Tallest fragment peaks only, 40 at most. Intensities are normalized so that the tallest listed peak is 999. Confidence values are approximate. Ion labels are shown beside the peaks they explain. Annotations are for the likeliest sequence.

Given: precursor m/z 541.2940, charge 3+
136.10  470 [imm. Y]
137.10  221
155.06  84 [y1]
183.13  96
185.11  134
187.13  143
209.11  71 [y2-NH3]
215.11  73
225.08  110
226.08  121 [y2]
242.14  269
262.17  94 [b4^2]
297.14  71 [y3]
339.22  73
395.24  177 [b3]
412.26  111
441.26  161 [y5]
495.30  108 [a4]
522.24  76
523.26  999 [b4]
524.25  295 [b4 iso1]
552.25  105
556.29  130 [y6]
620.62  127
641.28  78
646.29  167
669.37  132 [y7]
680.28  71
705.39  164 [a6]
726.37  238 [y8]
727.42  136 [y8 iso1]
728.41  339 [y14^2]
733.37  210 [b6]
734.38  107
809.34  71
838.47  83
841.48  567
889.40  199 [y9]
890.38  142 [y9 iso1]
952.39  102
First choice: R[Label:13C(6)15N(4)]VEQPLYGLDGSAAK[Label:13C(6)15N(2)]
Conf.: 0.99
Competing matches: n/a
Modifications: a heavy SILAC label on R1 and a heavy SILAC label on K15
Elemental formula: C58[13C]12H114N14[15N]6O23
Explained intensity: 61%
Source protein: Serine/threonine-protein kinase tousled-like 2 (TLK2, Q86UE8)
Protein positions: 123-137
Taxon: Homo sapiens
Observed mass: 1620.860 Da

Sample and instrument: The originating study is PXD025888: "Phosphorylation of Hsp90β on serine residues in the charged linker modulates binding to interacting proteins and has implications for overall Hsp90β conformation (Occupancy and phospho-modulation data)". Taxon: Homo sapiens. Mass spectrometer used: Orbitrap Fusion. Fragment tolerance: 0.5 m/z.